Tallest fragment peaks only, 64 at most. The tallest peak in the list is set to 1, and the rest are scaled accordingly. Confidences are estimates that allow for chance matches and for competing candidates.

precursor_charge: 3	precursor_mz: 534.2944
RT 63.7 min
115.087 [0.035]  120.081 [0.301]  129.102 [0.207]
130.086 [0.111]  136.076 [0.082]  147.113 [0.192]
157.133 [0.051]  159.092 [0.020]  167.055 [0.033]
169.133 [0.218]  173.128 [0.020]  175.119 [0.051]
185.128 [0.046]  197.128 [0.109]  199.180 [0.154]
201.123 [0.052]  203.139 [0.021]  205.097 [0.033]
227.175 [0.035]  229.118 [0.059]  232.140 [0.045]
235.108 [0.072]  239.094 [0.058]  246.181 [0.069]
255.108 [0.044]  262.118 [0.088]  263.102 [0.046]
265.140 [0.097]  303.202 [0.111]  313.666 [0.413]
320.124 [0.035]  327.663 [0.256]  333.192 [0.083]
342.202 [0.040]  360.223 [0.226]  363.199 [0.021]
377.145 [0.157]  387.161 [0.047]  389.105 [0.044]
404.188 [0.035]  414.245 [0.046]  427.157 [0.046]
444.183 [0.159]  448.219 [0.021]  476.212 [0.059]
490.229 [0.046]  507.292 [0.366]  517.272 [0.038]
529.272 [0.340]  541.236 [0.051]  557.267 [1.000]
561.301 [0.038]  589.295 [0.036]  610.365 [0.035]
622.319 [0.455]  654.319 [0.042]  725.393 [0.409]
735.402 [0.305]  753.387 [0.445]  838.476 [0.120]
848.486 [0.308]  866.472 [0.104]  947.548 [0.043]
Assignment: DRDGLPVLIDFGGVK
Certainty: high
Mods: none | Elemental formula: C72H117N19O22 | Monoisotopic mass: 1599.8621 Da | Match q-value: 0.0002
Assignments:
- immonium F, 120.081
- y1-H2O, 129.102
- y1-NH3, 130.086
- y1, 147.113
- PV-CO internal, 169.133
- PV internal, 197.128
- LI-CO internal, 199.180
- ID-CO internal, 201.123
- FG internal, 205.097
- LI internal, 227.175
- ID internal, 229.118
- DF-CO internal, 235.108
- y2, 246.181
- b2-NH3, 255.108
- FGG internal, 262.118
- DF internal, 263.102
- y3, 303.202
- DFG internal, 320.124
- b6²⁺, 327.663
- LID internal, 342.202
- y4, 360.223
- DFGG internal, 377.145
- b3, 387.161
- b4-NH3, 427.157
- b4, 444.183
- y5, 507.292
- a5, 529.272
- b5, 557.267
- y6, 622.319
- b6, 654.319
- a7, 725.393
- y7, 735.402
- b7, 753.387
- a8, 838.476
- y8, 848.486
- b8, 866.472
- y9, 947.548

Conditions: Species: Synechococcus elongatus PCC 7942 = FACHB-805. Experimental condition: strain: PCC 7942; material: isolated thylakoid membranes; genotype: wild type; medium: BG11; treatment: growth light (40 µmol photons m-2 s-1); time: 14 days. Enzymatic digestion was performed using trypsin. Instrument used: Q Exactive.